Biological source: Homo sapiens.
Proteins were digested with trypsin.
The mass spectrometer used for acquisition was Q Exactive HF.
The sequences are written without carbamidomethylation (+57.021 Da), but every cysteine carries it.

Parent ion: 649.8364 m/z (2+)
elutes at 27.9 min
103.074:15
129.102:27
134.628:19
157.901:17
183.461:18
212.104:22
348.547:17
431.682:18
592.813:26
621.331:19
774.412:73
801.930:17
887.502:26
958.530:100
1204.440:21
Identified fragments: 774.412 = y6, 887.502 = y7 +I, 958.530 = y8 +A, 592.813 = y10++ +PE, 212.104 = b2 +NP
Peptide: NPEAIEDNKLR (99%)
PTMs: none
Formula: C54H91N17O20
Monoisotopic mass: 1297.6626 Da
Bond coverage: 5 of 10
Protein: Cadherin-6 (CDH6, P55285)
Position in protein: 679-689
Measured neutral mass: 1297.658 Da